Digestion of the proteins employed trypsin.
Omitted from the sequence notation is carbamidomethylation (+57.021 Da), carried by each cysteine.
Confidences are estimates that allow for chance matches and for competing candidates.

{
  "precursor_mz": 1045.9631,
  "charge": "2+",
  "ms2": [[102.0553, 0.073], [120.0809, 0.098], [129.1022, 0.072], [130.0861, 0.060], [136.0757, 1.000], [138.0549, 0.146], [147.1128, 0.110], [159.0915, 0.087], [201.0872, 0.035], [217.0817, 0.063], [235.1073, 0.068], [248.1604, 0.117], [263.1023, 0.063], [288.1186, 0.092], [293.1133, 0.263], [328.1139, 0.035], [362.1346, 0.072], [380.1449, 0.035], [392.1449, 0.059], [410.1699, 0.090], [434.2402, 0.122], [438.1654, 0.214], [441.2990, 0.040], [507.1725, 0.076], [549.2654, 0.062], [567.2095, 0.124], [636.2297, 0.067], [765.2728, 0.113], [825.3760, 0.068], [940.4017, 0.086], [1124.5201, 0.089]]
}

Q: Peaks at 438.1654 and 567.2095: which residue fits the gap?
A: A gap of 129.0441 fits glutamate (E), residue mass 129.0426.

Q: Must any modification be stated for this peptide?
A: Yes. To report: cyclisation to pyroglutamate on the N-terminus.

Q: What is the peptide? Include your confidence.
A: (pyro)-QYYESEALAIDFEDWTK, 0.99

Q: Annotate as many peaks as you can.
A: y1 147.1128 | y2 248.1604 | y3 434.2402 | y4 549.2654 | y6 825.3760 | y7 940.4017 | y9 1124.5201 | b3 438.1654 | b4 567.2095 | y1-H2O 129.1022 | y1-NH3 130.0861 | b5-H2O 636.2297 | b6-H2O 765.2728 | a3 410.1699 | internal EA 201.0872 | internal ES 217.0817 | internal DF-CO 235.1073 | internal DF 263.1023 | internal SEA 288.1186 | internal YE 293.1133 | internal YES-H2O 362.1346 | internal YES 380.1449 | internal DFE 392.1449 | internal DFED 507.1725 | E immonium 102.0553 | F immonium 120.0809 | Y immonium 136.0757 | W immonium 159.0915

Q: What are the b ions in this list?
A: b3 and b4.

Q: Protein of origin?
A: Corticosteroid-binding globulin (Serpina6, P31211), residues 141 to 157.